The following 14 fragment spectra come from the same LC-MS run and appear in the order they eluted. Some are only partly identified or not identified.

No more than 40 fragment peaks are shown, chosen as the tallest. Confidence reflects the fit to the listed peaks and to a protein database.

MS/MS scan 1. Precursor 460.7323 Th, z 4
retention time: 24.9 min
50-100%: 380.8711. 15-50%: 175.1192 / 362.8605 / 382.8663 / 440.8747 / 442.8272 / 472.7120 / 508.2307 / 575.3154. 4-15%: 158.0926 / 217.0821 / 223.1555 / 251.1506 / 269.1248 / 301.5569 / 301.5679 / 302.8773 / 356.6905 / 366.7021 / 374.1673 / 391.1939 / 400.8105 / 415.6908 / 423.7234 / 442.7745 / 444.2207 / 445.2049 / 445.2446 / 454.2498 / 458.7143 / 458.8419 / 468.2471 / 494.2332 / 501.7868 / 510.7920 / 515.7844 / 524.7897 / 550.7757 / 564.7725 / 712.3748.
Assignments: y1-NH3 158.0926 | y1 175.1192 | internal-SE 217.0821 | internal-LH-CO 223.1555 | internal-LH 251.1506 | y6++ 356.6905 | b4-H3PO4++ 366.7021 | y3-NH3 374.1673 | y3 391.1939 | b4++ 415.6908 | b5-H3PO4++ 423.7234 | a1 444.2207 | y4-NH3 445.2049 | b5++ 472.7120 | b6++ 508.2307 | b7-H3PO4++ 515.7844 | b7++ 564.7725 | y5 575.3154 | y6 712.3748
Possible identities:
1. [TMTpro]-S[Phospho]RSDNALHLASER	50%
2. [TMTpro]-SRS[Phospho]DNALHLASER	45%
These differ only in where the modification sits.

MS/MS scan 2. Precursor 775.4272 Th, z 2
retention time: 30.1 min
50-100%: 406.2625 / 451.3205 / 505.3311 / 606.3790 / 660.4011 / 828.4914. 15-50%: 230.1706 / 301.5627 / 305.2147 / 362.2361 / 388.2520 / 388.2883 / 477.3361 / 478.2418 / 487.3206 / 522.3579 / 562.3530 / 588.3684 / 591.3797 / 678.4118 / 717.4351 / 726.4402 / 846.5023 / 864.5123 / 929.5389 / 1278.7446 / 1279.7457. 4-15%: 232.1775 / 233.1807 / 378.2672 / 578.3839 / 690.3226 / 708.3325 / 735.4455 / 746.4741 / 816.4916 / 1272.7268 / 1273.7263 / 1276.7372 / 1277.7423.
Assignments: intact tag 305.2147 | a1 378.2672 | b1 406.2625 | y1 451.3205 | a2 477.3361 | b2-H2O 487.3206 | b2 505.3311 | y2 522.3579 | a3 578.3839 | b3-H2O 588.3684 | y3-H3PO4 591.3797 | b3 606.3790 | y4-H3PO4 678.4118 | precursor-H3PO4++ 726.4402 | y6-H3PO4 846.5023
Possible identities:
1. [TMTpro]-TVTPASS[Phospho]AK[TMTpro]	75%
2. [TMTpro]-TVTPAS[Phospho]SAK[TMTpro]	25%
These differ only in where the modification sits.

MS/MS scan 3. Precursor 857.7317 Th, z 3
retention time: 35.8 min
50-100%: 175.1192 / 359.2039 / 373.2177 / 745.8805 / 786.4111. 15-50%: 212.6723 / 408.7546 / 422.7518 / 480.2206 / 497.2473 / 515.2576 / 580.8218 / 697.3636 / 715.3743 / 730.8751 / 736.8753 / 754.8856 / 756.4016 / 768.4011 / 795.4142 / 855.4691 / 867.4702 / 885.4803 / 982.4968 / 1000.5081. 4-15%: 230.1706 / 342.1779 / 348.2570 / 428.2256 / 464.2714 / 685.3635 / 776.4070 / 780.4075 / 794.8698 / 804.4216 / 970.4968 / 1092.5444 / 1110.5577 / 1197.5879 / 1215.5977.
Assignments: y1 175.1192 | y3-NH3 342.1779 | y3 359.2039 | b4-H3PO4++ 373.2177 | b5-H3PO4++ 422.7518 | y4-H3PO4 428.2256 | y5-H3PO4 515.2576 | b8-H3PO4++ 580.8218 | y7-H3PO4 715.3743 | b11-H3PO4++ 745.8805 | y8-H3PO4 786.4111 | b11++ 794.8698 | b12-H3PO4++ 795.4142 | y9-H3PO4 885.4803 | y10-H3PO4 1000.5081 | y12-H3PO4 1215.5977
Possible identities:
1. [TMTpro]-RQSS[Phospho]VTSQSQDVASLSS[Phospho]PSR	75%
2. [TMTpro]-RQS[Phospho]SVTSQSQDVASLSS[Phospho]PSR	20%
These differ only in where the modification sits.

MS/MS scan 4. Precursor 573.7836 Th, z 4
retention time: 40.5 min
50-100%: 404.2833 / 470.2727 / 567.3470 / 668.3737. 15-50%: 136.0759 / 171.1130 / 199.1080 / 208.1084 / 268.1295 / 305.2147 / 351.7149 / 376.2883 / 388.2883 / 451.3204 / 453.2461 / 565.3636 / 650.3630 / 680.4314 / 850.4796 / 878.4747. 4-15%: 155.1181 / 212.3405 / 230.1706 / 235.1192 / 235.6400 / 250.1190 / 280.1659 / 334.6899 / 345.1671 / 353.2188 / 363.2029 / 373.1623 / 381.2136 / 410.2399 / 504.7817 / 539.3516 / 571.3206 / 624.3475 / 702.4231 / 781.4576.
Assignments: imm(Y) 136.0759 | internal-PH 235.1192 | intact tag 305.2147 | y3++ 351.7149 | a1 376.2883 | b1 404.2833 | y1 451.3204 | y6-H3PO4++ 470.2727 | a2 539.3516 | y2 565.3636 | b2 567.3470 | b3 680.4314 | y3 702.4231
Possible identities:
1. [TMTpro]-VYISS[Phospho]PHSS[Phospho]PAHNK[TMTpro]	60%
2. [TMTpro]-VYISS[Phospho]PHS[Phospho]SPAHNK[TMTpro]	15%
3. [TMTpro]-VYIS[Phospho]SPHSS[Phospho]PAHNK[TMTpro]	10%
4. [TMTpro]-VYISSPHS[Phospho]S[Phospho]PAHNK[TMTpro]	10%
These differ only in where the modification sits.

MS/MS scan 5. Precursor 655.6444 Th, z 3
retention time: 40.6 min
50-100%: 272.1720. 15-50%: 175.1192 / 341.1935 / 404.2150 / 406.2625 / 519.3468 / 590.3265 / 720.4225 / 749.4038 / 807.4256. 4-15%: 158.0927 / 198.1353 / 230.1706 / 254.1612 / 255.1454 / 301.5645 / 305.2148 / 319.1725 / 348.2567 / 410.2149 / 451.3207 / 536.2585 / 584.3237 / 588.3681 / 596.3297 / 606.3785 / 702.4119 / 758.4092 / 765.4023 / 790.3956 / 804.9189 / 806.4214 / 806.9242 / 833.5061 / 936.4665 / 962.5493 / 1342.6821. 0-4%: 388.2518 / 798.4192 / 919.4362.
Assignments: y1-NH3 158.0927 | y1 175.1192 | y2-H2O 254.1612 | y2-NH3 255.1454 | y2 272.1720 | intact tag 305.2148 | y3-H3PO4 341.1935 | b1 406.2625 | b2 519.3468 | y5-H3PO4 584.3237 | b3-H2O 588.3681 | b3 606.3785 | b4-H2O 702.4119 | b4 720.4225 | b5 833.5061 | b6 962.5493
Possible identities:
1. [TMTpro]-TISNLEGS[Phospho]PSRS[Phospho]PR	75%
2. [TMTpro]-TISNLEGS[Phospho]PS[Phospho]RSPR	10%
3. [TMTpro]-TISNLEGSPS[Phospho]RS[Phospho]PR	10%
These differ only in where the modification sits.

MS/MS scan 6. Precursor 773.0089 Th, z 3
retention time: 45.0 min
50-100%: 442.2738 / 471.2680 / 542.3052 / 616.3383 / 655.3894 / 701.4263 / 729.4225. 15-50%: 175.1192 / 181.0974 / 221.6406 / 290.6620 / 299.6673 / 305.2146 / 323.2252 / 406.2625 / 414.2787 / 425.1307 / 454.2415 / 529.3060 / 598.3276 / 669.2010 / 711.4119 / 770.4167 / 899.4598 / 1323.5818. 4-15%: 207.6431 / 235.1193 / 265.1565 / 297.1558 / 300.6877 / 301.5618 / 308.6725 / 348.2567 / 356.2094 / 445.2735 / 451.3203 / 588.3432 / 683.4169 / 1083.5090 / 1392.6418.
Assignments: y1 175.1192 | b1++ 221.6406 | b2++ 265.1565 | internal-PAQ 297.1558 | b3-H2O++ 299.6673 | intact tag 305.2146 | b3++ 308.6725 | b4-H2O++ 356.2094 | a1 414.2787 | b1 442.2738 | y4-NH3 454.2415 | y4 471.2680 | b2 529.3060 | y5 542.3052 | a3 588.3432 | b3-H2O 598.3276 | b3 616.3383 | y6 655.3894 | a4 701.4263 | b4-H2O 711.4119 | b4 729.4225 | y7 770.4167 | y8 899.4598 | y10-H3PO4 1083.5090
Possible identities:
1. [TMTpro]-HSSLPT[Phospho]ES[Phospho]DEDIAPAQR	95%

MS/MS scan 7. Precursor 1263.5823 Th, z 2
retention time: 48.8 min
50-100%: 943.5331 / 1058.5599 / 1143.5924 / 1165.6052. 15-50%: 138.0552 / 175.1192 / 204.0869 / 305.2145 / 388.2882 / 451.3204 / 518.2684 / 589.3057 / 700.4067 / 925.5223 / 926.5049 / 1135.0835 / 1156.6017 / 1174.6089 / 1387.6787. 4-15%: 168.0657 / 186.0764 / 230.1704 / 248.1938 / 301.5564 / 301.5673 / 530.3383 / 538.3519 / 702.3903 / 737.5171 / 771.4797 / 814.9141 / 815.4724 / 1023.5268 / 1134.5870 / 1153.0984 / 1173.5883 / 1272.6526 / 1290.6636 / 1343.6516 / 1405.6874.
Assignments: y1 175.1192 | intact tag 305.2145 | y5 518.2684 | b2-H3PO4 530.3383 | y6 589.3057 | y7 702.3903 | y8 815.4724 | y9-H2O 925.5223 | y9-NH3 926.5049 | y9 943.5331 | y10 1058.5599 | y11 1173.5883
Possible identities:
1. [TMTpro]-S[Phospho]RTS[Phospho]VQTEDDQLIAGQSAR	30%
2. [TMTpro]-S[Phospho]RTSVQT[Phospho]EDDQLIAGQSAR	20%
3. [TMTpro]-S[Phospho]RT[Phospho]SVQTEDDQLIAGQSAR	15%
4. [TMTpro]-SRTS[Phospho]VQT[Phospho]EDDQLIAGQSAR	15%
5. other	20%
These differ only in where the modification sits.

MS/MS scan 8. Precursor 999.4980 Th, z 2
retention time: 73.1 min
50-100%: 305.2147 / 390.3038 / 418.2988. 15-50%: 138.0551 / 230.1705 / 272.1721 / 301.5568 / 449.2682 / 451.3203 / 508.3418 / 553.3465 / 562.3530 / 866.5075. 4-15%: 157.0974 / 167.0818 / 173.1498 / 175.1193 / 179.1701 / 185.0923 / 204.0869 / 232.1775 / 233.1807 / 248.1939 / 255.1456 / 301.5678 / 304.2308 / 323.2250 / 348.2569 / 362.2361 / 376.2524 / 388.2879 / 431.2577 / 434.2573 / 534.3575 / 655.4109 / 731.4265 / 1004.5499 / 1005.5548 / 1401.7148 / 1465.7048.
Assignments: intact tag 305.2147 | a1 390.3038 | b1 418.2988 | y1 451.3203 | y2 508.3418 | y3 655.4109 | b4 731.4265 | y5 866.5075
Possible identities:
1. [TMTpro]-IPSEM[Oxidation]SS[Phospho]PNFGK[TMTpro]	75%
2. [TMTpro]-IPSEM[Oxidation]S[Phospho]SPNFGK[TMTpro]	20%
These differ only in where the modification sits.

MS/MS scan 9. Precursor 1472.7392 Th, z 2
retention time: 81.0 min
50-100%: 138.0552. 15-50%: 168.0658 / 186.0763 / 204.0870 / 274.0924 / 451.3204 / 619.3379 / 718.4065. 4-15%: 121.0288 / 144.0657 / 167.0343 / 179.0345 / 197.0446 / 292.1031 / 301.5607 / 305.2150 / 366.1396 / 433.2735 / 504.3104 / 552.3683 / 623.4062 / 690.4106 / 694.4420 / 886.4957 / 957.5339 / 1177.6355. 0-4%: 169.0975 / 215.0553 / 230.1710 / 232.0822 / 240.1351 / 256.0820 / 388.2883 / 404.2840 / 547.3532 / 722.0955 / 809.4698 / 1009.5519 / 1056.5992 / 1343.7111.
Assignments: internal-PAA 240.1351 | intact tag 305.2150 | b1 433.2735 | y1 451.3204 | b2 504.3104 | y2 552.3683 | b3 619.3379 | y3 623.4062 | a4 690.4106 | y4 694.4420 | b4 718.4065 | y5 809.4698 | b6 886.4957 | b7 957.5339 | y7 1009.5519 | b8 1056.5992 | y9 1177.6355 | b11 1343.7111
Possible identities:
1. [TMTpro]-QADVPAAVTDAAATT[Phospho]PAAEDAATK[TMTpro]	70%
2. [TMTpro]-QADVPAAVTDAAAT[Phospho]TPAAEDAATK[TMTpro]	25%
These differ only in where the modification sits.

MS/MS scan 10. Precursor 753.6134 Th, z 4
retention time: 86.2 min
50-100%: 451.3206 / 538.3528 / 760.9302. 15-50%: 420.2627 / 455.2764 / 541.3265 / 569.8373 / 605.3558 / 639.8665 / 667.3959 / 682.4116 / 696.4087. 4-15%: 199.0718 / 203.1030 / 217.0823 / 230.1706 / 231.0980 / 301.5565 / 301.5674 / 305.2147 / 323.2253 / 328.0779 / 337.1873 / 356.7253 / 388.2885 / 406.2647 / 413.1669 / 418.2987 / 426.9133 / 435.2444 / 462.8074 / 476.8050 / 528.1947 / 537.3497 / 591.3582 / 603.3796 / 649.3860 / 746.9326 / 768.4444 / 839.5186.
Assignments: internal-DT-H2O 199.0718 | internal-TE-CO 203.1030 | internal-DT 217.0823 | internal-TE 231.0980 | intact tag 305.2147 | b4++ 420.2627 | y1 451.3206 | b5++ 476.8050 | y2 538.3528 | b6++ 541.3265 | b7++ 569.8373 | b8++ 605.3558 | b9-H3PO4++ 639.8665 | y3-H2O 649.3860 | y3 667.3959 | b10-H3PO4++ 696.4087 | b11-H3PO4++ 760.9302 | y4 768.4444 | b4 839.5186
Possible identities:
1. [TMTpro]-RQLHIEGAS[Phospho]LELS[Phospho]DDDTESK[TMTpro]	98%

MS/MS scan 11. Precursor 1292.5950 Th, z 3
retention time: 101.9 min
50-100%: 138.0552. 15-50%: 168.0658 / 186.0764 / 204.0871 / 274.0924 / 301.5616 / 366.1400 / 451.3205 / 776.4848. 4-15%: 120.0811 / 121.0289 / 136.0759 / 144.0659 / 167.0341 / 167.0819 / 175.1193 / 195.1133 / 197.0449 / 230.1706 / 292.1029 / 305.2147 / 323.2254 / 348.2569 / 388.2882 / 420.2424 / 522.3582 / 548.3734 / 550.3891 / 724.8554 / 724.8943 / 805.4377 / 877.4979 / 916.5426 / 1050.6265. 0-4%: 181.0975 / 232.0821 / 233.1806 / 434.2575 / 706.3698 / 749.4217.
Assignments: imm(F) 120.0811 | imm(Y) 136.0759 | intact tag 305.2147 | y1 451.3205 | y2 550.3891 | y4 776.4848 | y6-H3PO4 916.5426 | b6 1050.6265
Possible identities:
1. [TMTpro]-RSLFLEQSSAGQYTNS[Phospho]DEEDGYAS[Phospho]PEVK[TMTpro]	15%
2. [TMTpro]-RSLFLEQSSAGQY[Phospho]TNSDEEDGYAS[Phospho]PEVK[TMTpro]	10%
3. [TMTpro]-RSLFLEQSSAGQYTNSDEEDGY[Phospho]AS[Phospho]PEVK[TMTpro]	10%
4. [TMTpro]-RSLFLEQSS[Phospho]AGQYTNSDEEDGYAS[Phospho]PEVK[TMTpro]	10%
5. other	55%
These differ only in where the modification sits.

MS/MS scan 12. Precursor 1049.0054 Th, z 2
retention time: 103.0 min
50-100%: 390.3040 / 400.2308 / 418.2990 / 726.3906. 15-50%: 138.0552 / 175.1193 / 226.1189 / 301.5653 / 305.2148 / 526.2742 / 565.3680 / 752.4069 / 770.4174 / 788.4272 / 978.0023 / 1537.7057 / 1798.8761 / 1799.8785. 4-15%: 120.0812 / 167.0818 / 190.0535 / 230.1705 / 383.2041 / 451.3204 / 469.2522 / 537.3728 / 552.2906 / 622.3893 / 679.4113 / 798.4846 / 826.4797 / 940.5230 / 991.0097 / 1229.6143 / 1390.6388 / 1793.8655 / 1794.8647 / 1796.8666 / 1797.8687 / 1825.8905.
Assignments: imm(F) 120.0812 | y1 175.1193 | internal-PQ 226.1189 | intact tag 305.2148 | y3-NH3 383.2041 | a1 390.3040 | y3 400.2308 | b1 418.2990 | y4-H3PO4 469.2522 | a2 537.3728 | b2 565.3680 | b3 622.3893 | b4 679.4113 | y7-H3PO4 770.4174 | a5 798.4846 | b5 826.4797 | b6 940.5230 | b9 1229.6143
Possible identities:
1. [TMTpro]-LFGGFNSSDTVTS[Phospho]PQR	98%

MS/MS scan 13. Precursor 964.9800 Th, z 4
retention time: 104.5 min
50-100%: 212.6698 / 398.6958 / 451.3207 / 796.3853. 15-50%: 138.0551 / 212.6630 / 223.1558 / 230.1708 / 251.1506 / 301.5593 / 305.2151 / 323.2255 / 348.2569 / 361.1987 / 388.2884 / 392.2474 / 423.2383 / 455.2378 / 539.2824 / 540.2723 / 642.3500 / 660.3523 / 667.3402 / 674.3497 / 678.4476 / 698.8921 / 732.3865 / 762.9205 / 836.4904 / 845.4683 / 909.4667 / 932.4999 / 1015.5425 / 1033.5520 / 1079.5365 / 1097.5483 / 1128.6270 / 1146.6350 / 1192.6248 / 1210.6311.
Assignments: intact tag 305.2151 | b1 392.2474 | y1 451.3207 | b2 539.2824 | b3 667.3402 | b9++ 674.3497 | y3 678.4476 | b4-CH4SO 732.3865 | b4 796.3853 | b5-CH4SO 845.4683 | b5 909.4667 | b6-CH4SO 932.4999 | b7-CH4SO 1033.5520 | b7-H2O 1079.5365 | b7 1097.5483 | b8-CH4SO 1146.6350 | b8-H2O 1192.6248 | b8 1210.6311
Possible identities:
1. [TMTpro]-SM[Oxidation]QELSTLHIQGSEQPS[Phospho]LTTSRSS[Phospho]LNLK[TMTpro]	5%
2. [TMTpro]-SM[Oxidation]QELSTLHIQGS[Phospho]EQPSLTTSRSS[Phospho]LNLK[TMTpro]	5%
3. [TMTpro]-SM[Oxidation]QELSTLHIQGS[Phospho]EQPS[Phospho]LTTSRSSLNLK[TMTpro]	5%
4. [TMTpro]-SM[Oxidation]QELSTLHIQGSEQPS[Phospho]LTTSRS[Phospho]SLNLK[TMTpro]	5%
5. other	80%
These differ only in where the modification sits.

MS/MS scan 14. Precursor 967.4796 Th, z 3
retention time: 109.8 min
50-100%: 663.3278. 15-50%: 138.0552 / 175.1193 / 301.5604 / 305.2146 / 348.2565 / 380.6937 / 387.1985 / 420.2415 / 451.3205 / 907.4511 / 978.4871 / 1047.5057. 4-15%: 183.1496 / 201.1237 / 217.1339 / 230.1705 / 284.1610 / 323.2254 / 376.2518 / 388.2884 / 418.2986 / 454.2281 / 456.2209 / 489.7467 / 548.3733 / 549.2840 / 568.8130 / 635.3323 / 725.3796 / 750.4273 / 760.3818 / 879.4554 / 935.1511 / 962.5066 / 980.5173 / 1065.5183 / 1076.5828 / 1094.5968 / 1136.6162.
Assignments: y1 175.1193 | internal-SL 201.1237 | intact tag 305.2146 | y3 387.1985 | b1 420.2415 | y4-H3PO4 456.2209 | b2 549.2840 | y11-H3PO4++ 568.8130 | a3 635.3323 | b3 663.3278 | b4 760.3818 | a5 879.4554 | b5 907.4511 | b6 978.4871 | b7-H2O 1047.5057 | b7 1065.5183 | y11-H3PO4 1136.6162
Possible identities:
1. [TMTpro]-DENPFASLTATSQPIATAARS[Phospho]PDR	85%
2. other	15%

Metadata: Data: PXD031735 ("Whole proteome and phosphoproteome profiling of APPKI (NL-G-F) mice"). Sample species: Mus musculus. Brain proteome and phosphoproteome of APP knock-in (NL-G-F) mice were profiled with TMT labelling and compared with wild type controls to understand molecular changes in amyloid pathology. The protease used was trypsin. Spectra were recorded on Q Exactive HF using HCD fragmentation.